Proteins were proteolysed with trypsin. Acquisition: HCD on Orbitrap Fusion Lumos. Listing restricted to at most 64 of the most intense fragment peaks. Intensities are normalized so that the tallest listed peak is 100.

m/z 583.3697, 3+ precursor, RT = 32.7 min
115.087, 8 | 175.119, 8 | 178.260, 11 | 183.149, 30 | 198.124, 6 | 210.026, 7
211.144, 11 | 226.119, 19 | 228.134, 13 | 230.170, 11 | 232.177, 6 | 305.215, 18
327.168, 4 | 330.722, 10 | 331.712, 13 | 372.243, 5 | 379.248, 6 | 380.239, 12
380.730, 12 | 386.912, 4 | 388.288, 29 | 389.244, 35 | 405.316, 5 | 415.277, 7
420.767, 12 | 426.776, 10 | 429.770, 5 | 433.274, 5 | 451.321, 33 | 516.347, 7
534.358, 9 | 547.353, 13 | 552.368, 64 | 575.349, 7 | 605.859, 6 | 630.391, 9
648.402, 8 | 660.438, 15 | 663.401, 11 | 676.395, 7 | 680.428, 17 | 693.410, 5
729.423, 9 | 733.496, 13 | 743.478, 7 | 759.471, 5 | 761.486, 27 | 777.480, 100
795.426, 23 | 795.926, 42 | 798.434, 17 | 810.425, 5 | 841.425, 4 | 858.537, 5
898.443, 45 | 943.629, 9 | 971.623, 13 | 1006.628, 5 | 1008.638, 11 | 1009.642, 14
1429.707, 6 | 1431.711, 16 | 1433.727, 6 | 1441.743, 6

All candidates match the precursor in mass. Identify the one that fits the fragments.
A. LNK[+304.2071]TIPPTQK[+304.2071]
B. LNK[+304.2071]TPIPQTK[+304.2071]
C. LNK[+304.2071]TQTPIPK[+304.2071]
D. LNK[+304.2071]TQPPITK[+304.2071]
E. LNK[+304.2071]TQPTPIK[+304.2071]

Answer: B (LNK[+304.2071]TPIPQTK[+304.2071]).

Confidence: 0.99
Peak assignments: 183.149 = internal PI-CO, 198.124 = internal PQ-CO, 211.144 = internal PI, 226.119 = internal PQ, 228.134 = b_2, 305.215 = tag ion, 327.168 = internal PQT, 330.722 = b_3(2+), 331.712 = y_3-H2O(2+), 372.243 = b_4-H2O(2+), 380.239 = y_4-H2O(2+), 380.730 = y_4-NH3(2+), 389.244 = y_4(2+), 420.767 = b_5-H2O(2+), 429.770 = b_5(2+), 451.321 = y_1, 534.358 = y_2-H2O, 547.353 = internal NK[+304.2071], 552.368 = y_2, 630.391 = internal NK[+304.2071]T-H2O, 648.402 = internal NK[+304.2071]T, 660.438 = b_3, 663.401 = y_3-NH3, 680.428 = y_3, 743.478 = b_4-H2O, 759.471 = y_4-H2O, 761.486 = b_4, 777.480 = y_4, 858.537 = b_5, 943.629 = a_6, 971.623 = b_6